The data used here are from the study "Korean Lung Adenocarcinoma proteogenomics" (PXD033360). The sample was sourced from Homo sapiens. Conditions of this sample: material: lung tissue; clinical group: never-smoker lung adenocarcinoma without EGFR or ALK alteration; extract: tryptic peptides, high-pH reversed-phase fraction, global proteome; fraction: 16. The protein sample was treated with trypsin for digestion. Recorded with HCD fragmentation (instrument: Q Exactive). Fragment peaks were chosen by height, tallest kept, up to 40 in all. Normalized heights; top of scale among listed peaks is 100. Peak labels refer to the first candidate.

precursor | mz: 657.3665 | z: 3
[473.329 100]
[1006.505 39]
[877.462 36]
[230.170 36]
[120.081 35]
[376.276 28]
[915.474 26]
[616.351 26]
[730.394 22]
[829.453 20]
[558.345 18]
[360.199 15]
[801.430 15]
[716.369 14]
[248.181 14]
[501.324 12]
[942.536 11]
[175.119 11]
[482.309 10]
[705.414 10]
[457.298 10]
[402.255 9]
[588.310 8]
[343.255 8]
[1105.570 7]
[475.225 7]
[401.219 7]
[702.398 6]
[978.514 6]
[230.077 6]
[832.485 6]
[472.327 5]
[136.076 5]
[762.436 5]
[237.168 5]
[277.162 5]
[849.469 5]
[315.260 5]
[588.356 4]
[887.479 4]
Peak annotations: 175.119 = y1; 230.077 = internal-DN; 230.170 = whole tag; 360.199 = y3; 402.255 = b2; 473.329 = a3; 475.225 = y4; 501.324 = b3; 588.310 = y5; 588.356 = a4; 616.351 = b4; 702.398 = a5; 716.369 = y6; 730.394 = b5; 801.430 = b6; 829.453 = y7; 887.479 = a7; 915.474 = b7; 942.536 = y8
Call: [+229.1629]-ATVDNANILLQIDNAR
Assignment confidence: 99%
Modifications: a TMT 6/10/11-plex tag on the N-terminus
Molecular formula: C81[13C]4H145N24[15N]O28
Monoisotopic mass: 1969.0795 Da
Error: -0.9 ppm
Cleavages seen: 13 of 15
Measured neutral mass: 1969.078 Da
Residues the ladder does not order: A1-T2, N14-A15